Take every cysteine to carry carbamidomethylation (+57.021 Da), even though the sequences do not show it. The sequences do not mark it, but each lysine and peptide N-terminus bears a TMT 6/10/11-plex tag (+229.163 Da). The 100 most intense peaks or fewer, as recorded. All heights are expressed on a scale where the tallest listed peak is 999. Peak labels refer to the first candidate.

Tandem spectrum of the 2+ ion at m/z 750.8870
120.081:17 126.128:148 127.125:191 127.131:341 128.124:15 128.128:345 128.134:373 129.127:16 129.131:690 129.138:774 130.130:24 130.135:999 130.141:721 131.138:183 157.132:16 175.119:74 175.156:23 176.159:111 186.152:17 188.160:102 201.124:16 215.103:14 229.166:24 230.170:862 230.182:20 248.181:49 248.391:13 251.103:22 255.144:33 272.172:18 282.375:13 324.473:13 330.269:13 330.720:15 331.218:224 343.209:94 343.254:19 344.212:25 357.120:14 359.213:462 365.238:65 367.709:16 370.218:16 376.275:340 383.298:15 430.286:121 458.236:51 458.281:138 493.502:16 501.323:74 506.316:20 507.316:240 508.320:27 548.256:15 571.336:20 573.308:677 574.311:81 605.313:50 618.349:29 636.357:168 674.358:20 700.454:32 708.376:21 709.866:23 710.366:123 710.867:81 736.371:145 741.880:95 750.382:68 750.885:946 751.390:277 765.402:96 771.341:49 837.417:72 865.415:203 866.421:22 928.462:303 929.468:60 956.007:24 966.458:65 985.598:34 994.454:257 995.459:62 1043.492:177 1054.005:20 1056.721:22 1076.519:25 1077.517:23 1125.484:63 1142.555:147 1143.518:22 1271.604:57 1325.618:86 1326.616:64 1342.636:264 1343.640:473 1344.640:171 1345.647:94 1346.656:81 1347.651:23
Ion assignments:
* 130.135 = tag reporter
* 750.885 = prec^2
* 230.170 = tag ion
* 129.138 = tag reporter
* 130.141 = tag reporter
* 129.131 = tag reporter
* 573.308 = b3
* 359.213 = b1
* 128.134 = tag reporter
* 128.128 = tag reporter
* 127.131 = tag reporter
* 376.275 = y1
* 928.462 = y5
* 751.390 = prec^2 13C
* 994.454 = b6
* 507.316 = y2
* 331.218 = a1
* 865.415 = b5
* 127.125 = tag reporter
* 131.138 = tag reporter
* 1043.492 = y6
* 636.357 = y3
* 126.128 = tag reporter
* 1142.555 = y7
* 736.371 = b4
* 458.281 = b2
* 430.286 = a2
* 765.402 = y4
* 741.880 = prec-H2O^2
* 574.311 = b3 13C
* 837.417 = a5
* 966.458 = a6
* 995.459 = b6 13C
* 929.468 = y5 13C
* 618.349 = y3-H2O
* 508.320 = y2 13C
* 130.130 = tag reporter
* 866.421 = b5 13C
* 708.376 = a4
* 129.127 = tag reporter
* 128.124 = tag reporter
* 215.103 = VD internal
Proposed sequence: EVDYEEMK [firm, 99%]
Modified residues: only the fixed ones
Chemical formula: C60[13C]8H107N11[15N]2O22S
Share of listed intensity explained: 78%
Backbone bonds with an ion: 7 of 7
Protein match: Desmoglein-2 (DSG2, Q14126)
Protein positions: 339-346
Protein's organism: Homo sapiens
Precursor neutral mass: 1499.759 Da

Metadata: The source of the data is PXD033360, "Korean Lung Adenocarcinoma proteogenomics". Source organism: Homo sapiens. Sample conditions: material: lung tissue; clinical group: never-smoker lung adenocarcinoma without EGFR or ALK alteration; extract: tryptic peptides, high-pH reversed-phase fraction, global proteome; fraction: 11. Digestion of the proteins employed trypsin. Data were collected with HCD fragmentation on Q Exactive.